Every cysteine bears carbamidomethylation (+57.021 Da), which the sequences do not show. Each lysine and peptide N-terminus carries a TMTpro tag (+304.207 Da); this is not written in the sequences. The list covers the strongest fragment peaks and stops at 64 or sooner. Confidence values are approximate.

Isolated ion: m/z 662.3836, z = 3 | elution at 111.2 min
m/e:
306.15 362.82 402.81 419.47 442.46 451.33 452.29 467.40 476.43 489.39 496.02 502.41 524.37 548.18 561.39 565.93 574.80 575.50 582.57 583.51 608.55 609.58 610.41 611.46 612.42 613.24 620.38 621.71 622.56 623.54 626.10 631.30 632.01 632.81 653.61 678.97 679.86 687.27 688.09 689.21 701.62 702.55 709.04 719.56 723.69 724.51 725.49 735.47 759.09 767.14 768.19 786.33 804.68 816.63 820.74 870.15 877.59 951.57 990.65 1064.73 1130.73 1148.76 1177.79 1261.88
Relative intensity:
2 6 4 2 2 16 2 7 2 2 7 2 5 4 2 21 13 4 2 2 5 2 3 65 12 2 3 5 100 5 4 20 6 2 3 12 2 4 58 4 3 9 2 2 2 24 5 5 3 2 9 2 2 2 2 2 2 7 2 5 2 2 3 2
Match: LASADDIGTLICK
Posterior probability: 99%
Modifications: only the fixed ones | Formula: C74[13C]14H151N17[15N]4O27S | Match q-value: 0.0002 | From protein: Nucleosome-remodeling factor subunit BPTF (BPTF, Q12830) | Position in protein: 1346-1358 | Taxon: Homo sapiens | Precursor neutral mass: 1984.129 Da | Order not shown by the fragments: L1-D6
Interpreted peaks:
y3++	362.82
y1	451.33
y1 M+1	452.29
b7++	496.02
b8++	524.37
b9-H2O++	565.93
b9++	574.80
y2	611.46
b10-H2O++	622.56
b10++	631.30
b11-H2O++	678.97
b11++	688.09
y3	724.51
y3 M+1	725.49
b12-H2O++	759.09
b12++	768.19
b6	877.59
b9-H2O	1130.73

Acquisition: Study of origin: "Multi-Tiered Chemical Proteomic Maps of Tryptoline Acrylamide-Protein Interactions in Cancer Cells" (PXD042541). The sample was taken from Homo sapiens. Experimental condition: strain: Ramos; material: cells. Protease used: trypsin. Fragmentation | CID. Expect fragment mass errors of up to 0.5 m/z.